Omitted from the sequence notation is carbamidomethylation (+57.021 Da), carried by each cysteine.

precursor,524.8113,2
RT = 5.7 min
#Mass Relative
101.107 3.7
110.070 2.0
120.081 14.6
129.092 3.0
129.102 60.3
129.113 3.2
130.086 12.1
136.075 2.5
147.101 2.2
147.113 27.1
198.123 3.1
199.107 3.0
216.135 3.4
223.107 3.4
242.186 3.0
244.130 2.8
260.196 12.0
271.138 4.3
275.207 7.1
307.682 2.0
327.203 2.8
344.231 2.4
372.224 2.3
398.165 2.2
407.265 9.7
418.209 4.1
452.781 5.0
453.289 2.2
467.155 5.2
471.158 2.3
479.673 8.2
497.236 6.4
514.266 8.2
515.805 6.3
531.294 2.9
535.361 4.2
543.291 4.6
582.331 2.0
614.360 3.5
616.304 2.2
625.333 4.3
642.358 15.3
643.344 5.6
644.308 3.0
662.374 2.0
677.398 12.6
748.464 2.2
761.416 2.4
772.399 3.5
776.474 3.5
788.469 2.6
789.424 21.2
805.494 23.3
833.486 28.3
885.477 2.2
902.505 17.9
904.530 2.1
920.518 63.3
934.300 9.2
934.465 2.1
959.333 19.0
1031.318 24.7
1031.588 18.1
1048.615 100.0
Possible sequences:
#1 KSGVGNVFIK (confidence 99%)
Modifications: none
Elemental formula: C48H81N13O13
Calculated mass: 1047.6077 Da
Precursor error: +0.3 ppm
Explained intensity: 70%
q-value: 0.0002
Precursor neutral mass: 1047.608 Da
Order not shown by the fragments: G5-N6
Annotated peaks:
y1 147.113
y2 260.196
y3 407.265
y6 677.398
y7 776.474
y8 833.486
y9 920.518
b2 216.135
b4 372.224
b6 543.291
b7 642.358
b8 789.424
b9 902.505
y1-H2O 129.102
y1-NH3 130.086
y2-H2O 242.186
b2-H2O 198.123
b2-NH3 199.107
b7-NH3 625.333
b8-NH3 772.399
b9-NH3 885.477
a1 101.107
a4 344.231
a7 614.360
p-H2O++ 515.805
p 1048.615
int SGV 244.130
int VGN 271.138
int GNVF 418.209
Imm-F 120.081

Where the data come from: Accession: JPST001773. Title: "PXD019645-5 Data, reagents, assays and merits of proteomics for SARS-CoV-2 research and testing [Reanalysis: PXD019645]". Proteins were digested with trypsin. The mass spectrometer was Orbitrap Fusion Lumos.